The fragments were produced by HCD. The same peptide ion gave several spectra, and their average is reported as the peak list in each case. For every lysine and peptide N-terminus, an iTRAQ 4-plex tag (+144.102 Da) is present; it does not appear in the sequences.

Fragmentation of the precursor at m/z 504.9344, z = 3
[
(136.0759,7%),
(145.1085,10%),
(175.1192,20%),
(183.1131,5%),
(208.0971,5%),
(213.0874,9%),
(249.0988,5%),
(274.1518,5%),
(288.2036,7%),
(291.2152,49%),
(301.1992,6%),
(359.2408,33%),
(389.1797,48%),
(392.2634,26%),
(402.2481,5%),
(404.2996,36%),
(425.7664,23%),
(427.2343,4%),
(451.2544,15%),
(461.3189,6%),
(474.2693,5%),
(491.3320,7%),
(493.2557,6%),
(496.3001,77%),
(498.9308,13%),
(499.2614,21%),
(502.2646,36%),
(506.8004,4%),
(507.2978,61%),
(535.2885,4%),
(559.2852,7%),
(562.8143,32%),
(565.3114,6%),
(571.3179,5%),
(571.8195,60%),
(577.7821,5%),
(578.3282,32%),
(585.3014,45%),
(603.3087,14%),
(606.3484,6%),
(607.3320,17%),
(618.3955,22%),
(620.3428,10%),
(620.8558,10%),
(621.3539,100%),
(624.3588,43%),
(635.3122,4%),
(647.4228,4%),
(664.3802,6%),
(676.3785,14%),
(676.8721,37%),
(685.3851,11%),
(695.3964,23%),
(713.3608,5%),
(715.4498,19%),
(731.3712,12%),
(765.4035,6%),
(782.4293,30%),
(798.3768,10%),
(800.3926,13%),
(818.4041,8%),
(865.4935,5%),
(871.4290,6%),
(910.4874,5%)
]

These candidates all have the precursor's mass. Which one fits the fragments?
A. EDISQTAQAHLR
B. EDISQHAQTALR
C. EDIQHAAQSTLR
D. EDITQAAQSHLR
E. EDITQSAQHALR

Choose E, EDITQSAQHALR.

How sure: confident, 99%
Fragment assignments:
145.1085: intact tag
175.1192: y1
274.1518: b1
288.2036: y2
359.2408: y3
389.1797: b2
474.2693: a3
496.3001: y4
498.9308: prec-H2O+++
499.2614: prec-NH3+++
502.2646: b3
562.8143: y10++
577.7821: b9++
585.3014: b4-H2O
603.3087: b4
607.3320: y5-NH3
624.3588: y5
695.3964: y6
713.3608: b5-H2O
731.3712: b5
765.4035: y7-NH3
782.4293: y7
800.3926: b6-H2O
818.4041: b6
871.4290: b7-H2O
910.4874: y8